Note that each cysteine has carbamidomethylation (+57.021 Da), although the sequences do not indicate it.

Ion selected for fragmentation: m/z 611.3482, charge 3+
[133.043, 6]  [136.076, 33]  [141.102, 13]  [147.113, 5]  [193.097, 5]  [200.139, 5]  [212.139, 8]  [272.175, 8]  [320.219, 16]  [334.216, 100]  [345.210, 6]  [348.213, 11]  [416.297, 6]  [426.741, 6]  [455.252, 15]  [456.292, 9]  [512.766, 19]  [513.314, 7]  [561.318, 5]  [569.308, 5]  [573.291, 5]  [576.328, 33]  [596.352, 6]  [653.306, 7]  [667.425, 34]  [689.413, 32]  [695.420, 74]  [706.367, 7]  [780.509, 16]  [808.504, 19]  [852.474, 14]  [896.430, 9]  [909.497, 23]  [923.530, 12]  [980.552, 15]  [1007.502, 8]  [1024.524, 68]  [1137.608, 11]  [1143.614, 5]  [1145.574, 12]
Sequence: SRLVGTVLN(-17.03)GYLCLRK [0.75]
Observed mass: 1831.023 Da
Ions assigned:
[133.043, 6] [Imm-C(cam)]  [136.076, 33] [Imm-Y]  [141.102, 13] [?]  [147.113, 5] [y1]  [193.097, 5] [?]  [200.139, 5] [y3-17^2]  [212.139, 8] [?]  [272.175, 8] [?]  [320.219, 16] [?]  [334.216, 100] [?]  [345.210, 6] [y5^2]  [348.213, 11] [b7-18^2]  [416.297, 6] [y3]  [426.741, 6] [y6^2]  [455.252, 15] [y7^2]  [456.292, 9] [b4]  [512.766, 19] [?]  [513.314, 7] [b5]  [561.318, 5] [?]  [569.308, 5] [?]  [573.291, 5] [?]  [576.328, 33] [y4]  [596.352, 6] [b6-18]  [653.306, 7] [?]  [667.425, 34] [?]  [689.413, 32] [y5]  [695.420, 74] [b7-18]  [706.367, 7] [?]  [780.509, 16] [?]  [808.504, 19] [b8-18]  [852.474, 14] [y6]  [896.430, 9] [?]  [909.497, 23] [y7]  [923.530, 12] [b9]  [980.552, 15] [b10]  [1007.502, 8] [?]  [1024.524, 68] [?]  [1137.608, 11] [?]  [1143.614, 5] [b11]  [1145.574, 12] [?]

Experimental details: Peptides were generated by digestion with trypsin. Instrument used: Orbitrap Exploris 480. Fragmentation used: HCD.